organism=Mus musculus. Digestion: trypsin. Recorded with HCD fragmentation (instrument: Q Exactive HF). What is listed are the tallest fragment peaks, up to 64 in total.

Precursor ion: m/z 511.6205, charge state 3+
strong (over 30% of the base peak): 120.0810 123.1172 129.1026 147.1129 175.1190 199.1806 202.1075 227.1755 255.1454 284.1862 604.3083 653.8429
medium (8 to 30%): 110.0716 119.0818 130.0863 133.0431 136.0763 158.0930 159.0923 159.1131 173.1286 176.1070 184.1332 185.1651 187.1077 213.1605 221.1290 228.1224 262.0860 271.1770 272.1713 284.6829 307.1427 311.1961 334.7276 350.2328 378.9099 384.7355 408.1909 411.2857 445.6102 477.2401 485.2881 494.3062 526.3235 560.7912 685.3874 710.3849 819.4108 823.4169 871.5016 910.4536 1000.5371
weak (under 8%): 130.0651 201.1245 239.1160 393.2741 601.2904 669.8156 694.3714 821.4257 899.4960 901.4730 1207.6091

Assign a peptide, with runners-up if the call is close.
LLVSAGDRVTITC[Carbamidomethyl]K
ID confidence: 99%
Runners-up: n/a

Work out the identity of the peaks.
147.1129 = y1; 307.1427 = y2; 408.1909 = y3; 560.7912 = y10++; 1207.6091 = y11; 604.3083 = y11++; 653.8429 = y12++; 710.3849 = y13++; 227.1755 = b2; 129.1026 = y1-H2O; 130.0863 = y1-NH3; 199.1806 = a2; 133.0431 = C(cam) immonium